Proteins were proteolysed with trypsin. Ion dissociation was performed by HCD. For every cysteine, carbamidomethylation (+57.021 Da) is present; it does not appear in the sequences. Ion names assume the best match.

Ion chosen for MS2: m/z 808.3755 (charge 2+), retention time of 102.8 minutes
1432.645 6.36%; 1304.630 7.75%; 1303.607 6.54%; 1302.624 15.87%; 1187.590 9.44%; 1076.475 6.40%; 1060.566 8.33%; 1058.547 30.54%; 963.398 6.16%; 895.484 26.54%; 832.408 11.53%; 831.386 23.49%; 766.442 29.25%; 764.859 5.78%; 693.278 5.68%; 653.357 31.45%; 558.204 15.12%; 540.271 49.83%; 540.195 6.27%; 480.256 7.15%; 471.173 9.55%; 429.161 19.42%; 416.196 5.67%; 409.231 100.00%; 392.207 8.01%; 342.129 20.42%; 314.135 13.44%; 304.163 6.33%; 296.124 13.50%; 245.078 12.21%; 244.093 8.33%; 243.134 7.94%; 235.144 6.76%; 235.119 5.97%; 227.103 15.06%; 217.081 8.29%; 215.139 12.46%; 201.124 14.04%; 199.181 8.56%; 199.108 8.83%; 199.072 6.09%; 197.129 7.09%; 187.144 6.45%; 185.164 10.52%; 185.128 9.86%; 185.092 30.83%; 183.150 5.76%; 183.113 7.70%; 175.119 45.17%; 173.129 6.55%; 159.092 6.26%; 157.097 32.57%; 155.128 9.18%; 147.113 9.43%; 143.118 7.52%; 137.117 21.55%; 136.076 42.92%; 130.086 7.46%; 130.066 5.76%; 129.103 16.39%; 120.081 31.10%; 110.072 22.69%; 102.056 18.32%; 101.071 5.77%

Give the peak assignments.
y1 (175.119), y3 (409.231), y4 (540.271), y5 (653.357), y6 (766.442), y7 (895.484), y8 (1058.547), y9 (1187.590), y10 (1302.624), y12++ (764.859), b2 (185.092), b3 (314.135), b4 (429.161), b5 (558.204), b8 (963.398), b9 (1076.475), y3-NH3 (392.207), b3-H2O (296.124), b5-H2O (540.195), a2 (157.097), internal PE-CO (199.108), internal EL-CO (215.139), internal ED-CO (217.081), internal PE (227.103), internal PH (235.119), internal EL (243.134), internal ED (245.078), internal PED (342.129), internal PEDE (471.173), imm E (102.056), imm H (110.072), imm Y (136.076)

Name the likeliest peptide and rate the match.
SPEDEYELLMPHR
Probability correct: 0.99
Other candidates: none found

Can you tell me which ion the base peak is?
mz=409.231; ion=y3; description=the last 3 residues (PHR), charge 1+

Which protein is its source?
Germinal center-associated signaling and motility protein (GCSAM, Q8N6F7), residues 143 to 155.